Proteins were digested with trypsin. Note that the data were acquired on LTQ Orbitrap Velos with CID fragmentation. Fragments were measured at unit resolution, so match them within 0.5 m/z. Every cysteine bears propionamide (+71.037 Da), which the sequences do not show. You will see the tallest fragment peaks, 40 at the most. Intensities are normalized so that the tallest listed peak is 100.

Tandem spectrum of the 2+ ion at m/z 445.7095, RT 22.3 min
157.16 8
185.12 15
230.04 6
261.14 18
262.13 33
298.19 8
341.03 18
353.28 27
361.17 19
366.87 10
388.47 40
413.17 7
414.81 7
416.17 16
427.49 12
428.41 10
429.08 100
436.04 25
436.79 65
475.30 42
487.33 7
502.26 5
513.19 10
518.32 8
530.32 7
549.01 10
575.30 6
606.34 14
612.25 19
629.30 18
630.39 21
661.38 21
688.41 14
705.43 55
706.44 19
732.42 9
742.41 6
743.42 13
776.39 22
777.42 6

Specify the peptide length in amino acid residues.
It contains 8 residues.

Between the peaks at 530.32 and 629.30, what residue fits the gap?
The gap comes to 98.98. The residue that fits is valine (V), residue mass 99.07.

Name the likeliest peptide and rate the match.
  GGDWNVSR (99%)

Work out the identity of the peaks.
436.79 -> prec-H2O²⁺, 475.30 -> y4, 388.47 -> y6²⁺, 262.13 -> y2, 776.39 -> y6, 661.38 -> y5, 361.17 -> y3, 612.25 -> b6-NH3, 629.30 -> b6, 416.17 -> b4, 513.19 -> b5-NH3, 157.16 -> y1-H2O, 530.32 -> b5, 777.42 -> y6 13C, 230.04 -> b3, 502.26 -> a5